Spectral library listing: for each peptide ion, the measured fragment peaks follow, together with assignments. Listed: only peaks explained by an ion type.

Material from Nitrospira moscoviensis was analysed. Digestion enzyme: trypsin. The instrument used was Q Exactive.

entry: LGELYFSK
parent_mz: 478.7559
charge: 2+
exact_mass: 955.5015
 m/z (Th)  Relative annotation
   86.097       100  imm. L/I
  136.075        21    imm. Y
  120.080        12    imm. F
  381.211         9        y3
  234.143         9        y2
  171.112         9        b2
  129.102         8    y1-H2O
  300.153         8        b3
  147.112         6        y1
  102.055         6    imm. E
  843.420         6        y7
   84.081         6 imm. K-NH3
  143.117         5        a2
  544.272         5        y4
  215.138         5 int EL-CO
  130.086         4    y1-NH3
  187.070         3    int GE
  243.132         3    int EL
  657.354         2        y5
   84.045         2 imm. E-H2O
  277.153         2    int LY
  216.132         2    y2-H2O
  249.158         2 int LY-CO
  406.194         2   int ELY
  283.143         1 int YF-CO
  311.139         1    int YF
  272.159         1        a3
Chance of being right: 99%

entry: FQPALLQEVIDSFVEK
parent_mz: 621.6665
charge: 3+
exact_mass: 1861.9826
 m/z (Th)  Relative annotation
  282.179       100   int PAL
  724.345        67        y6
  276.130        66        b2
  837.428        50        y7
  557.304        50        b5
  258.143        49    y2-H2O
  129.102        46    y1-H2O
  609.322        39        y5
  147.112        35        y1
  652.361        27 int PALLQE
  375.222        25        y3
  395.264        23  int PALL
  523.321        22 int PALLQ
  276.155        21        y2
  449.201        20  int DSFV
  670.388        19        b6
  130.085        19    y1-NH3
  522.290        16        y4
  936.505        16        y8
  332.122        16 int DSF-H2O
  350.134        14   int DSF
  444.222        13        b4
  463.216        12  int IDSF
  357.177        11   int QEV
Chance of being right: 99%